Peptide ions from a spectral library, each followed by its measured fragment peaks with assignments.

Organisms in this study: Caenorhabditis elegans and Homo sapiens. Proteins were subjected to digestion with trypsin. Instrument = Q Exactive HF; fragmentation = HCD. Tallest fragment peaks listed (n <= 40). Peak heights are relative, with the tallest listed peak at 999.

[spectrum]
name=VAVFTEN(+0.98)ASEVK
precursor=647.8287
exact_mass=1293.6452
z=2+
        peak         mass    Rel. Int.   assignment
           1      104.052           63
           2      110.071          151
           3      120.081          301        Imm-F
           4      129.102          485      y1-H2O+
           5      130.086          100      y1-NH3+
           6      131.117           76
           7      136.042          118
           8      136.075          117
           9      143.118          243          a2+
          10      147.112          191          y1+
          11      157.097           60
          12      169.134          221
          13      171.113          493          b2+
          14      175.118          187
          15      183.149           69
          16      187.143           81
          17      216.098           57
          18      219.148          133
          19      225.122           55
          20      225.159          104
          21      232.140           73
          22      249.126          378
          23      267.082           55
          24      270.180          111          b3+
          25      277.121          828
          26      295.077           63
          27      303.644          167
          28      410.103          117
          29      462.256           73          y4+
          30      474.241          124
          31      533.295          130          y5+
          32      561.271          232
          33      674.353           57
          34      771.411          999
          35      777.357           86          y7+
          36      878.400          172          y8+
          37      886.436          116
          38     1017.484          120
          39     1025.487          144          y9+
          40     1053.565           91
Confidence: 98%

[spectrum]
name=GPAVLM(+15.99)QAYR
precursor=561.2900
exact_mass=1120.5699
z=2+
        peak         mass    Rel. Int.   assignment
           1       84.044           84    Imm-Q-NH3
           2       84.080          192
           3       86.096          999      Imm-L/I
           4      101.071           85        Imm-Q
           5      102.055           79
           6      110.071          230
           7      120.081          243
           8      127.086          597          a2+
           9      129.102          195
          10      130.086           91
          11      131.118          115
          12      136.075          145        Imm-Y
          13      141.102           79   int. PA-CO
          14      143.117           76
          15      147.112          122
          16      155.081          743          b2+
          17      157.133          115
          18      169.097          155      int. PA
          19      175.119          300          y1+
          20      183.149           93
          21      185.129           95
          22      187.144           65
          23      198.124          124          a3+
          24      226.118          698          b3+
          25      268.164           73     int. PAV
          26      280.164           74
          27      297.191          227          a4+
          28      303.640          135
          29      325.188          117          b4+
          30      338.180           71          y2+
          31      527.355           69
          32      537.278          107          y4+
          33      620.315          205    y5-CH4SO+
          34      684.313          151          y5+
          35      733.398          518    y6-CH4SO+
          36      797.393          164          y6+
          37      832.465          216    y7-CH4SO+
          38      880.427          169
          39      896.470           66          y7+
          40      903.499          149    y8-CH4SO+
Confidence: 99%

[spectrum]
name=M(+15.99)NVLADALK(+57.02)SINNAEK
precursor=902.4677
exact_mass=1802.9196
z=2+
        peak         mass    Rel. Int.   assignment
           1      129.102          420      y1-H2O+
           2      130.086          202      y1-NH3+
           3      136.076          324
           4      147.113          259          y1+
           5      171.112          157
           6      175.118          231
           7      183.149          166
           8      198.088          161    b2-CH4SO+
           9      199.180          156
          10      200.139          271
          11      201.123          241      int. SI
          12      215.138          189
          13      221.338          189
          14      229.118          206
          15      243.095          212
          16      258.146          152      y2-H2O+
          17      262.085          926          b2+
          18      270.180          239
          19      276.160          175          y2+
          20      286.142          250
          21      297.156          268    b3-CH4SO+
          22      303.636          302
          23      314.132          181
          24      333.158          151          a3+
          25      361.154          999          b3+
          26      368.192          199
          27      456.243          241
          28      775.391          258          y7+
          29      905.437          162
          30      960.508          208          y8+
          31     1053.544          226
          32     1073.582          203          y9+
          33     1097.507          158
          34     1098.512          221
          35     1144.622          149         y10+
          36     1256.687          343
          37     1259.647          204         y11+
          38     1330.688          338         y12+
          39     1443.787          275         y13+
          40     1444.767          164
Confidence: 90%